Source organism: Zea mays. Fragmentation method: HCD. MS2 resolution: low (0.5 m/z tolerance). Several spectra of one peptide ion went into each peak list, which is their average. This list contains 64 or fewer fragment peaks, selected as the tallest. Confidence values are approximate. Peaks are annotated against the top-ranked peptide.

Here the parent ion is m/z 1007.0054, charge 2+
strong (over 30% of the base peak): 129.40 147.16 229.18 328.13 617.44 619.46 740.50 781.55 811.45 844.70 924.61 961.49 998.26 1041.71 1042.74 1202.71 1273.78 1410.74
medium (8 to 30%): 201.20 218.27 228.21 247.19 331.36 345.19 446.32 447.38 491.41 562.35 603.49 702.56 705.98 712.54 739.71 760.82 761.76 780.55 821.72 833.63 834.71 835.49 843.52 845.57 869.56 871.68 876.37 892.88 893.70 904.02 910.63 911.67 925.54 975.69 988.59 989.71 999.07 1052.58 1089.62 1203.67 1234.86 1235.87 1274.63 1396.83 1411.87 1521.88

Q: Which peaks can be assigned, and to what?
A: [(147.16, "y(1)+"), (218.27, "y(2)+"), (331.36, "y(3)+"), (446.32, "y(4)+"), (617.44, "y(6)+"), (961.49, "y(9)+"), (1089.62, "y(10)+"), (1202.71, "y(11)+"), (1273.78, "y(12)+"), (1410.74, "y(13)+"), (705.98, "y(13)++"), (843.52, "y(15)++"), (229.18, "b(2)+"), (328.13, "b(3)+"), (603.49, "b(5)+"), (740.50, "b(6)+"), (811.45, "b(7)+"), (924.61, "b(8)+"), (1052.58, "b(9)+"), (1396.83, "b(12)+"), (1521.88, "y(14)-NH3+"), (201.20, "a(2)+ or y(2)-NH3+"), (998.26, "precursor-H2O++"), (925.54, "b(8)+ isotope"), (1203.67, "y(11)+ isotope"), (1274.63, "y(12)+ isotope"), (1411.87, "y(13)+ isotope")]

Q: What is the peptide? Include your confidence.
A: VEVFQHALQNTEGNDLAK (99%)

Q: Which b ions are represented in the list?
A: b2, b3, b5, b6, b7, b8, b9 and b12.

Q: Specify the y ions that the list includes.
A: y1, y2, y3, y4, y6, y9, y10, y11, y12, y13 and y15.

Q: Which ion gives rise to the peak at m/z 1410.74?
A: m/z 1410.74 is identified as y(13)+, representing the last 13 residues (HALQNTEGNDLAK), charge 1+.